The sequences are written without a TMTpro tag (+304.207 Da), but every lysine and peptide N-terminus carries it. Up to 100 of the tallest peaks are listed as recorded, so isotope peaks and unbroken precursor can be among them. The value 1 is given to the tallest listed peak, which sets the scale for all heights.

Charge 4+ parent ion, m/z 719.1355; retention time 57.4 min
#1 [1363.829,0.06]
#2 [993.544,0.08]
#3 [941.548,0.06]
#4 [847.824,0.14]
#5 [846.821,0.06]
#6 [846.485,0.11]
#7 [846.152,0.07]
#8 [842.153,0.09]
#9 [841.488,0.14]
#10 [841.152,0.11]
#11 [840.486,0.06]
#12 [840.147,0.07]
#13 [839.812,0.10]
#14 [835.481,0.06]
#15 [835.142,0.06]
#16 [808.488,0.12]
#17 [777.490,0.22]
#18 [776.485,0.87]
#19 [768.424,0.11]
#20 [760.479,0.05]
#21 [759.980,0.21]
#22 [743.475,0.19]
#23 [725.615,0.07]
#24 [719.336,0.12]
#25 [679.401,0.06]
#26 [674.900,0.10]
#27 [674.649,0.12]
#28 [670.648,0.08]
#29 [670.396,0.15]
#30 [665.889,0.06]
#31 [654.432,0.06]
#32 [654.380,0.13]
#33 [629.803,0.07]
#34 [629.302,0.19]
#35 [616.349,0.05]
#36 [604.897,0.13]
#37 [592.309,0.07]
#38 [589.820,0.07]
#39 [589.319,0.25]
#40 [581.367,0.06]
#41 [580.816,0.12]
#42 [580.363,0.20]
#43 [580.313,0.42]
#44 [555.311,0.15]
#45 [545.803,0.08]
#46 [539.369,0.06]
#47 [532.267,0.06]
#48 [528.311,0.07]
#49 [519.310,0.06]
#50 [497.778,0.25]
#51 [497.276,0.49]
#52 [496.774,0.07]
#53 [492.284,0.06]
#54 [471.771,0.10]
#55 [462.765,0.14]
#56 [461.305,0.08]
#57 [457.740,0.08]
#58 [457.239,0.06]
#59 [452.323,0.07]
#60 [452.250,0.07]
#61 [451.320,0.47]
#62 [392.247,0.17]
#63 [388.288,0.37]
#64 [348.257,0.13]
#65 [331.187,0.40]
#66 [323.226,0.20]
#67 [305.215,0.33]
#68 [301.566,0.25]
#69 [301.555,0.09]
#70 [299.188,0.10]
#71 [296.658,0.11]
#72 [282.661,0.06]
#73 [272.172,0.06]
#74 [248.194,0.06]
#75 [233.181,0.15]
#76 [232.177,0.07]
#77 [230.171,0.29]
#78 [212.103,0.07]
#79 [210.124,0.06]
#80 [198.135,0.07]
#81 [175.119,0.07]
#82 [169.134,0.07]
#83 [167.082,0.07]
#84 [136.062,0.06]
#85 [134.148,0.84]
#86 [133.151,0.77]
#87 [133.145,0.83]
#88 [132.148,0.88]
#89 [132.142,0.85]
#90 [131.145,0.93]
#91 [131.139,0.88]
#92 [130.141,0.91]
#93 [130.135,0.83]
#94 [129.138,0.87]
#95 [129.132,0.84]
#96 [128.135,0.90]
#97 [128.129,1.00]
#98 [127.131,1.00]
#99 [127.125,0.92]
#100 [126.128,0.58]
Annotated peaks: reporter at 126.128 | reporter at 127.125 | reporter at 127.131 | reporter at 128.129 | reporter at 128.135 | reporter at 129.132 | reporter at 129.138 | reporter at 130.135 | reporter at 130.141 | reporter at 131.139 | reporter at 131.145 | reporter at 132.142 | reporter at 132.148 | reporter at 133.145 | reporter at 133.151 | reporter at 134.148 | cleaved tag at 305.215 | b1 at 392.247 | y1 at 451.320 | y1 isotope at 452.323 | b5^2 at 462.765 | b6-98^2 at 497.276 | b6-98^2 isotope at 497.778 | b7-98^2 at 545.803 | b2 at 555.311 | y2 at 580.363 | y2 isotope at 581.367 | y5^2 at 604.897 | b8-98^2 at 629.302 | b8-98^2 isotope at 629.803 | b3 at 654.380 | y6^2 at 654.432 | internal PNVK at 743.475 | y8^2 at 759.980 | y8^2 isotope at 760.479 | b4 at 768.424 | y4 at 776.485 | y4 isotope at 777.490 | b6-98 at 993.544
Proposed sequence: SYVNRS(+79.97)PS(+79.97)PNVKPVEK, probability 99%
PTMs: phosphorylation on S6 and phosphorylation on S8 | Calculated monoisotopic mass: 2872.5071 Da | Explained intensity: 74% | Cleavages seen: 11 of 15 | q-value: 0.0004 | Precursor neutral mass: 2872.513 Da

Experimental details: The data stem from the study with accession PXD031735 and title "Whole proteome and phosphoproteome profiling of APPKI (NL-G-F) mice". The sample was obtained from Mus musculus. Experimental condition: material: brain. The proteins underwent trypsin digestion. The instrument was Q Exactive HF, and the fragmentation method was HCD.